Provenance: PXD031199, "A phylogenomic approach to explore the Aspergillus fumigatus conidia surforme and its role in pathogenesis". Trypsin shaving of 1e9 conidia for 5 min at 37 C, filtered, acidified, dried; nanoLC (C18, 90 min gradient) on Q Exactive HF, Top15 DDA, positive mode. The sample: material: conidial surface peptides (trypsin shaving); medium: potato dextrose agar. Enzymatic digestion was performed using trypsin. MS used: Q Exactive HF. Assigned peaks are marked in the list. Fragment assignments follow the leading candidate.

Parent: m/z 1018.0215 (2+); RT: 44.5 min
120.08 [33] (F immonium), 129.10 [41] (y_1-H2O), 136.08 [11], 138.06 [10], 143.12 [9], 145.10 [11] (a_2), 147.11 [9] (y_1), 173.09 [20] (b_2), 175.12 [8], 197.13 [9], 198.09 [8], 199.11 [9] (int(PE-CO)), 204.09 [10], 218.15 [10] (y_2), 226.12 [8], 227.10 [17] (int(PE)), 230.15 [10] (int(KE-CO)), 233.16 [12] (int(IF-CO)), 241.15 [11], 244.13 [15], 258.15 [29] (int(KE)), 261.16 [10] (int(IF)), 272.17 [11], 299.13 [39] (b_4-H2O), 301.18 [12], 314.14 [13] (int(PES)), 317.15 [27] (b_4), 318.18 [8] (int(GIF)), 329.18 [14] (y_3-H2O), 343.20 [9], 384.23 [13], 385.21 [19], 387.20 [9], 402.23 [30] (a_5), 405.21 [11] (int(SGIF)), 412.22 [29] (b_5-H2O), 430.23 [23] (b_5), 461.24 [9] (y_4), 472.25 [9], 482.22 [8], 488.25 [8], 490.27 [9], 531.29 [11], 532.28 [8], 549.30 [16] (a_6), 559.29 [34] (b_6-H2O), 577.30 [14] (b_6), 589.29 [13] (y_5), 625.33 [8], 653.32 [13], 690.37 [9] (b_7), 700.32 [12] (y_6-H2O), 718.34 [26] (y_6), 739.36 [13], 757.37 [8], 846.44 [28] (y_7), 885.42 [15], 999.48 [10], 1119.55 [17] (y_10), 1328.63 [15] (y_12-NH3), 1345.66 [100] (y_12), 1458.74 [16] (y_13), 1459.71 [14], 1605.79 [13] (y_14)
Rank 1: TASGIFLPESSVKEQNEAK (prob. 0.99)
Molecular formula: C88H143N23O32; Theoretical neutral mass: 2034.0269 Da; Error: +0.7 ppm; Explained intensity: 70%; Cleavages seen: 12 of 18; Neutral mass: 2034.028 Da